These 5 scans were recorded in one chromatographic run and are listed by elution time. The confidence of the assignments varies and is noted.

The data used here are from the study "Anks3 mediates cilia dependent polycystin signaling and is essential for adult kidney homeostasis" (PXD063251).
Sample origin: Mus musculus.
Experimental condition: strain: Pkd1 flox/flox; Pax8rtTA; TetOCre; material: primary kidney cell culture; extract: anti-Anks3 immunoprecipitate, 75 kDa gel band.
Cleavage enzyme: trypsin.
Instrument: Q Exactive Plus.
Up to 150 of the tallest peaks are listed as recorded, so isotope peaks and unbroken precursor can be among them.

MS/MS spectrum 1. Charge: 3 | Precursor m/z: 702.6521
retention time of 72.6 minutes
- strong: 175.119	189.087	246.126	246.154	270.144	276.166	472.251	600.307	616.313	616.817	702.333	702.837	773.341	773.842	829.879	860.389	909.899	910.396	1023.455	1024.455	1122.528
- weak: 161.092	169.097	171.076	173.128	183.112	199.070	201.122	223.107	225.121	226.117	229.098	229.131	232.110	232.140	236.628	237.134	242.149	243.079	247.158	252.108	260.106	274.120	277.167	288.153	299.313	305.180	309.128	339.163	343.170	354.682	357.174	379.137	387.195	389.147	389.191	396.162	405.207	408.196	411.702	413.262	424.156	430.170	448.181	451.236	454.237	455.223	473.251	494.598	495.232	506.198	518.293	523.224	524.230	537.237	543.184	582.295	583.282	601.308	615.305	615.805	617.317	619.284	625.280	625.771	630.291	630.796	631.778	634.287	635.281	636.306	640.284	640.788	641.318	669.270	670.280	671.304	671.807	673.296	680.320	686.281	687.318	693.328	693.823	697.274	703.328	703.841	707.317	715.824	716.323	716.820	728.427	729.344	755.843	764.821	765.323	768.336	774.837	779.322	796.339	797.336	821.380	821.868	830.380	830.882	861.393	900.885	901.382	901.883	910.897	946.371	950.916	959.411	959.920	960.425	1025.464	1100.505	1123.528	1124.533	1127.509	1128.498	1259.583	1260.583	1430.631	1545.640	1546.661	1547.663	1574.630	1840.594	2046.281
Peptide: not identified
Precursor neutral mass: 2104.934 Da

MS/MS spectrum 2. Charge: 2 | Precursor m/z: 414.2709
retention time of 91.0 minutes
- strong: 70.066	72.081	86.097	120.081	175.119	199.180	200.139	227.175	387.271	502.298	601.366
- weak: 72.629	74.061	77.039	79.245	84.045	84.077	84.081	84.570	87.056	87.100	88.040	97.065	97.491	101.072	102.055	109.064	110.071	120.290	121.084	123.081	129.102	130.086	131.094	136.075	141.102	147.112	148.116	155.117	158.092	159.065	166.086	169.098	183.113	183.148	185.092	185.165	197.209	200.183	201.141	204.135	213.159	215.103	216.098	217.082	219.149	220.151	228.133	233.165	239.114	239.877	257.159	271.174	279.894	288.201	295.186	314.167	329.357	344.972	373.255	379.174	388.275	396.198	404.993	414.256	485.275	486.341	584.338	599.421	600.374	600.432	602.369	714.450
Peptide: LIVDVIR
ID confidence: very likely, 85%
Precursor error: -0.5 ppm | Bond coverage: 6 of 6 | Organism: Mus musculus | Precursor neutral mass: 826.527 Da | Residues whose order the peaks leave open: none
Ion assignments: Imm-V = 72.081, Imm-L/I = 86.097, Imm-L/I iso1 = 87.100, Imm-D = 88.040, y_1-NH3 = 158.092, y_1 = 175.119, int. IV-CO = 185.165, a_2 = 199.180, a_2 iso1 = 200.183, int. IV = 213.159, int. VD = 215.103, b_2 = 227.175, y_2-NH3 = 271.174, y_2 = 288.201, y_3 = 387.271, y_3 iso1 = 388.275, y_4-NH3 = 485.275, y_4 = 502.298, y_5-NH3 = 584.338, y_5 = 601.366, y_5 iso1 = 602.369, y_6 = 714.450

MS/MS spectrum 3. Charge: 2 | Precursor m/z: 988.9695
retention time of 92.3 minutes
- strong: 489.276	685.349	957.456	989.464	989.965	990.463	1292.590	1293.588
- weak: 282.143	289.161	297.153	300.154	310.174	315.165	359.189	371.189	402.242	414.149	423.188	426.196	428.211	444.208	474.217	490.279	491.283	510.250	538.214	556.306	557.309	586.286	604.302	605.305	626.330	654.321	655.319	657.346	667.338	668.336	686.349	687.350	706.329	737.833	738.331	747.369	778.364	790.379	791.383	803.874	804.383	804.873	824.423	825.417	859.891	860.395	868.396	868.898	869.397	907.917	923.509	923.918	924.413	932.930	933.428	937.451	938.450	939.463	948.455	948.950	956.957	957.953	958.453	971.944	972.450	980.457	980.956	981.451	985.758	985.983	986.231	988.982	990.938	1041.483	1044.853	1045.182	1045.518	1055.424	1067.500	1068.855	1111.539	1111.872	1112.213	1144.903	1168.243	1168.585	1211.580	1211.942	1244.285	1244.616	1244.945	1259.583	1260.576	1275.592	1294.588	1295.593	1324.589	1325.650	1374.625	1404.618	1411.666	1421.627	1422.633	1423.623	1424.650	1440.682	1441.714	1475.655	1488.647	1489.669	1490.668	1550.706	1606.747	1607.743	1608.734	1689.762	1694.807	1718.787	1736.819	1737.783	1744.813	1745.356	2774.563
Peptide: unassigned
Precursor neutral mass: 1975.924 Da

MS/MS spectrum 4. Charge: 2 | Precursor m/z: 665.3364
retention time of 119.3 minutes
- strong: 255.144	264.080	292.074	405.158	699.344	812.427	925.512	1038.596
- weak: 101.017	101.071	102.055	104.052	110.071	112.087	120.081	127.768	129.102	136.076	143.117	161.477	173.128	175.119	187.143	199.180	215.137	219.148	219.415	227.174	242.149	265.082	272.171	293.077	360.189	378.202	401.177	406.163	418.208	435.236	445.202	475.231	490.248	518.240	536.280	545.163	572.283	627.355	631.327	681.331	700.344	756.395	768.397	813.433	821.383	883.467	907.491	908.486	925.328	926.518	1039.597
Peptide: C[Carbamidomethyl]MLPSAPSTPIR
ID confidence: long shot, 30%
Precursor neutral mass: 1328.658 Da
Ion assignments: Imm-M = 104.052, Imm-R-NH3 = 112.087, y_1 = 175.119, a_2 = 264.080, a_2 iso1 = 265.082, b_2 = 292.074, b_2 iso1 = 293.077, b_3 = 405.158, b_3 iso1 = 406.163, y_9-H2O = 907.491, y_9-H2O iso1 = 908.486, y_9 = 925.512, y_9 iso1 = 926.518, y_10 = 1038.596, y_10 iso1 = 1039.597

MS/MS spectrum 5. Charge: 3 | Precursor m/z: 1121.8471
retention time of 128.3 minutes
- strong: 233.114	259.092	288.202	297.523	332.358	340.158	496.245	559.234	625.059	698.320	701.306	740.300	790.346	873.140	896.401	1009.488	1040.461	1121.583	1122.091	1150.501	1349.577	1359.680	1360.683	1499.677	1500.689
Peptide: no reliable match
Precursor neutral mass: 3362.519 Da